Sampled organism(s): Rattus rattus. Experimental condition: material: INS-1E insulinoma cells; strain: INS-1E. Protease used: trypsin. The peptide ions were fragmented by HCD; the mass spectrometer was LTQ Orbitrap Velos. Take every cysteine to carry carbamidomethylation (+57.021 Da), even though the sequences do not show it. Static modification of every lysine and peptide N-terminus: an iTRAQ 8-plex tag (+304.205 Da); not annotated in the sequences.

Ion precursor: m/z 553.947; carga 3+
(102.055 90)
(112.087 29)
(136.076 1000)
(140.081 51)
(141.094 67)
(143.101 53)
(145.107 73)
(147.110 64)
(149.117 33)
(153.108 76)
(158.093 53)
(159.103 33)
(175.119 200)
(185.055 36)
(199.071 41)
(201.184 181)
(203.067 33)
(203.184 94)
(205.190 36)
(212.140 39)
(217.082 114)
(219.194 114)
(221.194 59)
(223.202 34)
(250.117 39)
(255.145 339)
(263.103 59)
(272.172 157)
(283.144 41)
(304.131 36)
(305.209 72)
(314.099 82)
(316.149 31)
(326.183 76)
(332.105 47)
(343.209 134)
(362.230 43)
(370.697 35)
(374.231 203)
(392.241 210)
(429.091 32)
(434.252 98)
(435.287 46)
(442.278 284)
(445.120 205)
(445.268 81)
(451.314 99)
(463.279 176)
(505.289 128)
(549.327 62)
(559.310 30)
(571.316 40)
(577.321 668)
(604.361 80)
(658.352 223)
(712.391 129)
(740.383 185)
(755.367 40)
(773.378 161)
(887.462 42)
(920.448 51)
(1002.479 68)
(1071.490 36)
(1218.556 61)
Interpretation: SANYFDSEVAPR - 99%
Chemical formula: C66[13C]7H110N19[15N]O24 | Intensity explained: 72% | Protein match: Bifunctional heparan sulfate N-deacetylase/N-sulfotransferase 1 (Ndst1, Q02353) | Precursor neutral mass: 1658.819 Da | Residues the ladder does not order: none
Peak annotations:
(102.055 90) [immonium E]
(112.087 29) [immonium R-17]
(136.076 1000) [immonium Y]
(140.081 51) [unknown]
(141.094 67) [unknown]
(143.101 53) [unknown]
(145.107 73) [unknown]
(147.110 64) [unknown]
(149.117 33) [unknown]
(153.108 76) [unknown]
(158.093 53) [y1-17]
(159.103 33) [unknown]
(175.119 200) [y1]
(185.055 36) [internal DS-18]
(199.071 41) [internal SE-18]
(201.184 181) [unknown]
(203.067 33) [internal DS]
(203.184 94) [unknown]
(205.190 36) [unknown]
(212.140 39) [unknown]
(217.082 114) [internal SE]
(219.194 114) [unknown]
(221.194 59) [unknown]
(223.202 34) [unknown]
(250.117 39) [unknown]
(255.145 339) [y2-17]
(263.103 59) [internal FD]
(272.172 157) [y2]
(283.144 41) [unknown]
(304.131 36) [unknown]
(305.209 72) [cleaved tag]
(314.099 82) [internal DSE-18]
(316.149 31) [internal SEV]
(326.183 76) [y3-17]
(332.105 47) [internal DSE]
(343.209 134) [y3]
(362.230 43) [unknown]
(370.697 35) [unknown]
(374.231 203) [unknown]
(392.241 210) [b1]
(429.091 32) [unknown]
(434.252 98) [unknown]
(435.287 46) [a2]
(442.278 284) [y4]
(445.120 205) [unknown]
(445.268 81) [b2-18]
(451.314 99) [unknown]
(463.279 176) [b2]
(505.289 128) [unknown]
(549.327 62) [a3]
(559.310 30) [b3-18]
(571.316 40) [y5]
(577.321 668) [b3]
(604.361 80) [unknown]
(658.352 223) [y6]
(712.391 129) [a4]
(740.383 185) [b4]
(755.367 40) [y7-18]
(773.378 161) [y7]
(887.462 42) [b5]
(920.448 51) [y8]
(1002.479 68) [b6]
(1071.490 36) [b7-18]
(1218.556 61) [b8]